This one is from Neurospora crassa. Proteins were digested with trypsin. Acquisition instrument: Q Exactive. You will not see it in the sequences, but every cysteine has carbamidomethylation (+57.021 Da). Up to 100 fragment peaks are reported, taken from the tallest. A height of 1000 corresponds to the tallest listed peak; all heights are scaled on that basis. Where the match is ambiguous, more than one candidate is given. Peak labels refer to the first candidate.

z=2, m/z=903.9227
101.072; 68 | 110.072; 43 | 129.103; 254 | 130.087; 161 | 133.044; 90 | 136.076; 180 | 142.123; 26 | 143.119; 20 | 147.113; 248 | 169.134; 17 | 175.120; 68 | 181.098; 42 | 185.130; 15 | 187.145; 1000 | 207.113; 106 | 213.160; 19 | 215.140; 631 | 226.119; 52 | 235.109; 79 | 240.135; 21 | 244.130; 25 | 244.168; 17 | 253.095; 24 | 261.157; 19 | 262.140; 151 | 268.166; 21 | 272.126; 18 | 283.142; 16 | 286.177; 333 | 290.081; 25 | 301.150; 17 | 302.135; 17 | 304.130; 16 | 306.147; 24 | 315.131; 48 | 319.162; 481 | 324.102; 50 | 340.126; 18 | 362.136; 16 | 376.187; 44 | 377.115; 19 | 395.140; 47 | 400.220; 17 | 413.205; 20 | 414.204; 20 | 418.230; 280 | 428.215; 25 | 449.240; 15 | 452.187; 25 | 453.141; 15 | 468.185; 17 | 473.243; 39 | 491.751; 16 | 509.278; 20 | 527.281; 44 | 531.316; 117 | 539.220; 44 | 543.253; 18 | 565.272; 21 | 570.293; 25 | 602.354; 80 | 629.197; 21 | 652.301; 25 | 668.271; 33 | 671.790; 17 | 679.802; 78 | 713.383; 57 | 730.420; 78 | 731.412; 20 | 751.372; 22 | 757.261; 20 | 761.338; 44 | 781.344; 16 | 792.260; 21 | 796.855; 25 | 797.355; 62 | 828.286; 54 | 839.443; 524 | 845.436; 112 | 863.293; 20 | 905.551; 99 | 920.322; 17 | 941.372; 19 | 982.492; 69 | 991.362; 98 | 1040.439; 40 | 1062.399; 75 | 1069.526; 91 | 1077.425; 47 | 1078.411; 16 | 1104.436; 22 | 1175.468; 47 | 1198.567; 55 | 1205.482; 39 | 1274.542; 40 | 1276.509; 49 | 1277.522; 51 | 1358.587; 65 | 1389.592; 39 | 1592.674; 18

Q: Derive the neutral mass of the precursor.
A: That works out to 1805.831 Da: (m/z − 1.00728) × 2.

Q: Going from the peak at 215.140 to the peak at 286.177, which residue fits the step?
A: They sit 71.037 apart, and that matches alanine (A) (residue mass 71.037).

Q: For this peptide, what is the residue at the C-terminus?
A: K, that is, lysine.

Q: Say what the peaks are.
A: 101.07 -> imm(Q) | 110.07 -> imm(H) | 129.10 -> y1-H2O | 130.09 -> y1-NH3 | 133.04 -> imm(C(cam)) | 136.08 -> imm(Y) | 147.11 -> y1 | 185.13 -> internal IA | 187.15 -> a2 | 207.11 -> internal AY-CO | 213.16 -> internal LV | 215.14 -> b2 | 235.11 -> internal AY | 244.13 -> y2-H2O | 253.10 -> internal HD | 262.14 -> y2 | 268.17 -> b3-H2O | 272.13 -> internal VGD | 286.18 -> b3 | 290.08 -> internal CE | 301.15 -> y3-H2O | 302.14 -> y3-NH3 | 315.13 -> internal DQA | 319.16 -> y3 | 324.10 -> internal YC | 340.13 -> internal SHD | 377.12 -> internal CES | 395.14 -> internal AYC | 400.22 -> y4-H2O | 418.23 -> y4 | 428.22 -> internal DQAL | 449.24 -> b4 | 452.19 -> internal HDQA | 453.14 -> internal YCE | 468.19 -> internal SHDQ | 491.75 -> y9^2 | 531.32 -> y5 | 539.22 -> b9^2 | 602.35 -> y6 | 679.80 -> y12^2 | 713.38 -> y7-NH3 | 730.42 -> y7 | 761.34 -> y13^2 | 796.86 -> y14^2 | 845.44 -> y8 | 982.49 -> y9 | 1069.53 -> y10 | 1077.43 -> b9 | 1198.57 -> y11 | 1205.48 -> b10 | 1276.51 -> b11 | 1277.52 -> b11 M+1 | 1358.59 -> y12 | 1389.59 -> b12 | 1592.67 -> y14

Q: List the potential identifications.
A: TIAYCESHDQALVGDK (secure)

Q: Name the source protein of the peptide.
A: 1,4-alpha-glucan-branching enzyme (NCU05429, V5IQZ6), residues 475 to 490.

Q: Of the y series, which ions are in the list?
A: y1, y2, y3, y4, y5, y6, y7, y8, y9, y10, y11, y12, y13 and y14.

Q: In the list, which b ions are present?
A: b2, b3, b4, b9, b10, b11 and b12.

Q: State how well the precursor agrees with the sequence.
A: Theory gives m/z 903.9200; the error is then +3.0 ppm.